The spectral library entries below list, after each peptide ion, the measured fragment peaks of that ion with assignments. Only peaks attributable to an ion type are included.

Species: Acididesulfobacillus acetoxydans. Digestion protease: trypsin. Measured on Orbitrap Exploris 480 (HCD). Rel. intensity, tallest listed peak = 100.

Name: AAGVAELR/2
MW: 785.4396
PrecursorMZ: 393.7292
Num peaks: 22
115.087 48 a2
129.103 26 internal GV-CO
129.115 2 R immonium
143.082 34 b2
143.119 16 internal VA-CO
157.098 5 internal GV
158.094 2 y1-NH3
171.114 4 internal VA
175.120 16 y1
200.104 19 b3
228.136 5 internal AGV
271.178 14 y2-NH3
288.208 19 y2
294.182 3 y5(2+)
299.172 4 b4
417.248 9 y3
471.261 3 y4-NH3
488.286 71 y4
587.355 11 y5
627.345 2 y6-NH3
644.376 100 y6
715.415 13 y7
Probability: 0.99